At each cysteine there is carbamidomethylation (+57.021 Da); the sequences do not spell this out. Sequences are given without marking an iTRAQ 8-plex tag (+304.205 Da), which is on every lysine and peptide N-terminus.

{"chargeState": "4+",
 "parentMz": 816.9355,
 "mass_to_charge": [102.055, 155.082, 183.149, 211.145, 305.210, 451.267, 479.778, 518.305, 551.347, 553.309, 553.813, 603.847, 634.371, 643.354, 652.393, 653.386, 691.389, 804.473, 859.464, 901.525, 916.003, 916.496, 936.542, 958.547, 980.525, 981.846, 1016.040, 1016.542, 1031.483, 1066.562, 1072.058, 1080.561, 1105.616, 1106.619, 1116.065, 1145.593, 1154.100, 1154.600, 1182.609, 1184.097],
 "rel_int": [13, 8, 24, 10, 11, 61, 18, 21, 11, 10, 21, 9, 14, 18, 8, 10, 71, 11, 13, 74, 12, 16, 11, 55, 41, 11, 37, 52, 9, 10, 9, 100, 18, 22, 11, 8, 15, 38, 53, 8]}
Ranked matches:
* FVTIGNVANPRDELEAEFGPIGAQIFR | firm
Mods: only the fixed ones; Elemental formula: C141[13C]7H230N39[15N]O43; Calculated mass: 3263.7246 Da; Mass error: -3.6 ppm; Bond coverage: 13 of 26; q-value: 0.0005; Taxon: Phaeodactylum tricornutum
Interpreted peaks:
- immonium E, 102.055
- internal GP, 155.082
- internal PI-CO, 183.149
- internal PI, 211.145
- tag ion, 305.210
- y8^2+, 451.267
- y9^2+, 479.778
- b2, 551.347
- y10^2+, 553.309
- y5, 634.371
- b3, 652.393
- y6, 691.389
- y7, 804.473
- b13^2+, 859.464
- y8, 901.525
- b14^2+, 916.003
- b6, 936.542
- y9, 958.547
- b15^2+, 980.525
- b16^2+, 1016.040
- b16^2+ iso1, 1016.542
- b17-NH3^2+, 1072.058
- b17^2+, 1080.561
- y10, 1105.616
- y10 iso1, 1106.619
- b18-NH3^2+, 1145.593
- b18^2+, 1154.100
- b18^2+ iso1, 1154.600
- b19^2+, 1182.609

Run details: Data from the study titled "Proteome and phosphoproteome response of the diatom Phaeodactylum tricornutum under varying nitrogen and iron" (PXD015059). The specimen is from Phaeodactylum tricornutum. Experimental condition: material: cells. The digesting enzyme was trypsin. Instrument: LTQ Orbitrap Velos.